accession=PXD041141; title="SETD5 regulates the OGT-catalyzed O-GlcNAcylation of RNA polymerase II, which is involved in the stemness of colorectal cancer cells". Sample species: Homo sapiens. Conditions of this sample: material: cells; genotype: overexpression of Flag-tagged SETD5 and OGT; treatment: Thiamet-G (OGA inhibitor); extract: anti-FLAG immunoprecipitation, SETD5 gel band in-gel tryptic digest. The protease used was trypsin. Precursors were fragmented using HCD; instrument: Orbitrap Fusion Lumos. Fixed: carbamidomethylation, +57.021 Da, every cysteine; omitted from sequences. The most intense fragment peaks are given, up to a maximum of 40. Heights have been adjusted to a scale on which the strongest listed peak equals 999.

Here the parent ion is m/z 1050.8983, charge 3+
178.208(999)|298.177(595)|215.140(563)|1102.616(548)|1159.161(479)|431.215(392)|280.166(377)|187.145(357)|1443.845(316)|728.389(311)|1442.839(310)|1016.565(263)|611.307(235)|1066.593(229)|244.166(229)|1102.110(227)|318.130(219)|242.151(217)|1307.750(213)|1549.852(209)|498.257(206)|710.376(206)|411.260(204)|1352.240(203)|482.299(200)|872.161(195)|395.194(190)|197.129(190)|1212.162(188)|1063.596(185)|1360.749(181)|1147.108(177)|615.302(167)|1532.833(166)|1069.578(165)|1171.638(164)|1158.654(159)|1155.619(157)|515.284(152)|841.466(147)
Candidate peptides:
#1 ITTDPTVLATTLNM[Oxidation]LP[Oxidation]GLIHSPLICTTPK | very low, 30%
#2 ITTDPTVLATTLNM[Oxidation]LPGLIH[Oxidation]SPLICTTPK | very low, 10%
Peaks accounted for (first sequence): 187.145: a2, 197.129: b2-H2O, 215.140: b2, 244.166: y2, 298.177: b3-H2O, 318.130: int(TTD), 411.260: int(PTVL), 431.215: b4, 482.299: int(PTVLA), 611.307: b6-H2O, 710.376: b7-H2O, 728.389: b7, 841.466: b8, 1016.565: y9, 1069.578: y19++, 1147.108: y21-NH3++, 1155.619: y21++, 1212.162: y22++, 1352.240: y25-NH3++, 1360.749: y25++, 1532.833: y14-NH3, 1549.852: y14